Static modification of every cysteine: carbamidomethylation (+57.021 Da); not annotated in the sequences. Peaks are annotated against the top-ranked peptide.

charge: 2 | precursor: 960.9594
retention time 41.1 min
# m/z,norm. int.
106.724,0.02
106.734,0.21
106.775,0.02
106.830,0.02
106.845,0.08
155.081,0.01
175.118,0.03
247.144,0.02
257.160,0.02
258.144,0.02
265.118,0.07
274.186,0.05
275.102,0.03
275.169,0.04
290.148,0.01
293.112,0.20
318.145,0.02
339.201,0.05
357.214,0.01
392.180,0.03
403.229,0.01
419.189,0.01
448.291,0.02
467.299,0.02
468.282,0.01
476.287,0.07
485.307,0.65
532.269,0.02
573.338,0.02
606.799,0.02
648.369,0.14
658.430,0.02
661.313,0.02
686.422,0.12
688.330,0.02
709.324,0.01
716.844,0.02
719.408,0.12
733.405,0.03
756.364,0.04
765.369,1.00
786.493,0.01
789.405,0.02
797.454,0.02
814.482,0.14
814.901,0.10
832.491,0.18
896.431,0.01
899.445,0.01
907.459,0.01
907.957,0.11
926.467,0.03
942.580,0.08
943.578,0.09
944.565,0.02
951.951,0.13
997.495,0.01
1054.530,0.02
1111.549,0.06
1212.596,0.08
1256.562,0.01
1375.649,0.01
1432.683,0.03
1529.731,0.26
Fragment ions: y1 +R (175.12); y2 +V (274.19); y3 +E (403.23); y4 +E (532.27); y5 +E (661.31); y6 +K (789.41); y7 +H (926.47); y8 +A (997.50); y9 +G (1054.53); y10 +G (1111.55); y11 +T (1212.60); y11 2+ (606.80); y12 +Y (1375.65); y12 2+ (688.33); y13 +G (1432.68); y13 2+ (716.84); y14 +P (1529.73); y14 2+ (765.37); y15 2+ +V (814.90); y16 2+ +Y (896.43); b2 +EY (293.11); b3 +V (392.18); b6 +PGY (709.32); y2-NH3 (257.16); y14-H2O 2+ (756.36); b2-H2O (275.10); a2 (265.12); precursor-H2O 2+ (951.95); internal PG (155.08); internal KE (258.14); internal PGY (318.15); internal PGYT (419.19)
Match: EYVPGYTGGAHKEEEVR
How sure: 0.99
Runners-up: nothing close
PTMs: none
Molecular formula: C84H125N23O29
Precursor error: +1.5 ppm
Explained intensity: 50%
Bond coverage: 16 of 16
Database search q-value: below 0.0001

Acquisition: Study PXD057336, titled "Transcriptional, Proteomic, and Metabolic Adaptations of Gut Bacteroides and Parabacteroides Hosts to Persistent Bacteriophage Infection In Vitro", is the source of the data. Digestion enzyme: trypsin. Note that the data were acquired on Orbitrap Exploris 480 with HCD fragmentation.